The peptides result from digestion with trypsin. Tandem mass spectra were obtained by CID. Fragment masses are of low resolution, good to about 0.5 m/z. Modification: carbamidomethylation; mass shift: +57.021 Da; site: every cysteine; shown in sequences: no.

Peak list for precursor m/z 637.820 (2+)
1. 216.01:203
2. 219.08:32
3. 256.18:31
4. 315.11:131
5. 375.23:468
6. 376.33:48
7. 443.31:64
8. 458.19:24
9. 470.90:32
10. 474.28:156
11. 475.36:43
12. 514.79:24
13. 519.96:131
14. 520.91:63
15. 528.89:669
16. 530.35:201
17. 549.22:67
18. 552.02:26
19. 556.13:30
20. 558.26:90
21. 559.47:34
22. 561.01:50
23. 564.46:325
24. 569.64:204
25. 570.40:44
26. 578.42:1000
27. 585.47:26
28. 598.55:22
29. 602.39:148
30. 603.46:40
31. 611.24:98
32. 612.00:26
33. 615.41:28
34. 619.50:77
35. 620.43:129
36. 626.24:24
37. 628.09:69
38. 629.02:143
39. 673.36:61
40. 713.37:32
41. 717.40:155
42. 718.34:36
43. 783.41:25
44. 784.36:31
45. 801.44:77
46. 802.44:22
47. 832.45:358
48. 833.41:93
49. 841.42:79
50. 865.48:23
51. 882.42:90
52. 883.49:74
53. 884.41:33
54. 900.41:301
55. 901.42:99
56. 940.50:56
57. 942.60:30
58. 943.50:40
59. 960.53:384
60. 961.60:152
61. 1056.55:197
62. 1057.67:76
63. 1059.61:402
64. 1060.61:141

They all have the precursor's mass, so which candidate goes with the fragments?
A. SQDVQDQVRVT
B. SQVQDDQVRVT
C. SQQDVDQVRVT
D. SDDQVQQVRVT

B, namely SQVQDDQVRVT.

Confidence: almost certain
Assigned peaks: b2 216.01 | y2 219.08 | b3 315.11 | y3 375.23 | y3 iso1 376.33 | b4 443.31 | y4 474.28 | y4 iso1 475.36 | b9++ 528.89 | y9++ or a5 530.35 | b5 558.26 | b10++ 578.42 | y5 602.39 | y5 iso1 603.46 | p-H2O++ 629.02 | b6 673.36 | y6 717.40 | y6 iso1 718.34 | b7-H2O 783.41 | b7-NH3 784.36 | b7 801.44 | b7 iso1 802.44 | y7 832.45 | y7 iso1 833.41 | b8-H2O 882.42 | b8 900.41 | b8 iso1 901.42 | y8-NH3 943.50 | y8 960.53 | y8 iso1 961.60 | b9 1056.55 | b9 iso1 1057.67 | y9 1059.61 | y9 iso1 1060.61